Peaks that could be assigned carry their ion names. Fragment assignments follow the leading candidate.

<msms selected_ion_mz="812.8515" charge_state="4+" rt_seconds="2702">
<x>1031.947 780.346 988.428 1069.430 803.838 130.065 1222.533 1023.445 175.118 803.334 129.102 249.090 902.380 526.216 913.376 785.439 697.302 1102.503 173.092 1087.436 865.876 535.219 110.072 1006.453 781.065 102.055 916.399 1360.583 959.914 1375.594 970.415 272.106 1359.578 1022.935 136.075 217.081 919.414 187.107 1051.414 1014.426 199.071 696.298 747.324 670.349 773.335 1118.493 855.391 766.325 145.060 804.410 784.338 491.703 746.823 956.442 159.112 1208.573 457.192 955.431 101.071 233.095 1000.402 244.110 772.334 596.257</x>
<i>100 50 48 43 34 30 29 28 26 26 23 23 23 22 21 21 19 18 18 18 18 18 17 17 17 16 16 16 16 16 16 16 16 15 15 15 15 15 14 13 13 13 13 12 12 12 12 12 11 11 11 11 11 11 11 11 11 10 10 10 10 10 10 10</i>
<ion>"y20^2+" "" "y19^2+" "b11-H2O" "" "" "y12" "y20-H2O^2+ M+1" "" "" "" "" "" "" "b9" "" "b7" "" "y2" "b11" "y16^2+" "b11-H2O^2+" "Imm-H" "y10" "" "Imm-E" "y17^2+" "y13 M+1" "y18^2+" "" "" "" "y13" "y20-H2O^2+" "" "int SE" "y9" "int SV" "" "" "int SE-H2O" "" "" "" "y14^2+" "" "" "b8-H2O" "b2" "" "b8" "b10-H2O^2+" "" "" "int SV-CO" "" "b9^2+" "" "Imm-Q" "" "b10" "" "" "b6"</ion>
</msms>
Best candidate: GSAGHWTSESSVSGSTGQWHSESGSFRPDSPG (confidence 99%)
Modifications: none
Elemental formula: C136H194N42O52
Calculated mass: 3247.3827 Da
Precursor mass error: -1.8 ppm
Source protein: Fibrinogen alpha chain (FGA, P02671)
Residues: 368-399
Neutral mass: 3247.377 Da
Order not fixed by the main ion series: G1-S2, A3-W6, G17-Q18, S21-E22, G24-S30, P31-G32

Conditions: Sample: Homo sapiens. Conditions of this sample: material: ejaculated spermatozoa. Fragmentation technique: HCD.